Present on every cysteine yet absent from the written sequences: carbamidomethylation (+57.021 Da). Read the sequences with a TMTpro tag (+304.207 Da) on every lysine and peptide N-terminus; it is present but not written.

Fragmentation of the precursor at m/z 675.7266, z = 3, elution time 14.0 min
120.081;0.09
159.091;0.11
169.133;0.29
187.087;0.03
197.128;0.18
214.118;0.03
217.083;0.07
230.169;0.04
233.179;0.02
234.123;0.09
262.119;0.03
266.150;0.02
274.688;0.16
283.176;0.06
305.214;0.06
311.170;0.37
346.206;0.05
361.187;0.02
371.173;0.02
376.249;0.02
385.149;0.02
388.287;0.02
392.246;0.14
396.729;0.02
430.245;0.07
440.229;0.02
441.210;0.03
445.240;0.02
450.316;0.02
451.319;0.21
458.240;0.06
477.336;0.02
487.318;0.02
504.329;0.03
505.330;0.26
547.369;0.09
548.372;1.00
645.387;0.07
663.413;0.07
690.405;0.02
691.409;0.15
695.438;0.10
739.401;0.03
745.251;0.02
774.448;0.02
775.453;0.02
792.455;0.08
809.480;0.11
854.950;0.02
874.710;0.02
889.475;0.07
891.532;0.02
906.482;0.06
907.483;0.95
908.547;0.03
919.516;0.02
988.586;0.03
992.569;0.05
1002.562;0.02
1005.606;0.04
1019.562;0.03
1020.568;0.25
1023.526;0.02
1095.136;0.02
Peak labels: 451.32 y1 | 548.37 y2 | 274.69 y2²⁺ | 695.44 y3 | 809.48 y4 | 908.55 y5 | 1005.61 y6 | 392.25 b1 | 505.33 b2 | 691.41 b3 | 792.46 b4 | 907.48 b5 | 1020.57 b6 | 396.73 y4-NH3²⁺ | 891.53 y5-NH3 | 988.59 y6-NH3 | 487.32 b2-H2O | 774.45 b4-H2O | 889.48 b5-H2O | 1002.56 b6-H2O | 477.34 a2 | 663.41 a3 | 992.57 a6 | 169.13 internal PV-CO | 197.13 internal PV | 214.12 internal VN | 217.08 internal TD | 234.12 internal NF-CO | 262.12 internal NF | 311.17 internal PVN | 361.19 internal VNF | 458.24 internal PVNF | 120.08 Imm-F | 159.09 Imm-W | 305.21 tag ion
Peptide matches: {"SLWTDIPVNFPK": "99%"}
Modified residues: only the fixed ones | Calculated monoisotopic mass: 2024.1592 Da | Error: -0.6 ppm | Matched intensity: 85% | Bond coverage: 11 of 11 | From protein: Galactocerebrosidase (GALC, P54803) | Position in protein: 649-660 | Taxon: Homo sapiens | Residues whose order the peaks leave open: none

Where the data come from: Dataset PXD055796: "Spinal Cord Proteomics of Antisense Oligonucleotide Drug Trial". Species of origin: Homo sapiens. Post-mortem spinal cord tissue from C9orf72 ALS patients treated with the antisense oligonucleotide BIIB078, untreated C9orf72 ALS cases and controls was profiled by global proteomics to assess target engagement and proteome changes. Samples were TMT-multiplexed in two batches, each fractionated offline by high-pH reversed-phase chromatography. The sample: run type: fraction series; material: spinal cord tissue; extract: high-pH reversed-phase peptide fraction; fraction: 28. Digested with trypsin. Instrument: Orbitrap Astral (fragmentation by HCD).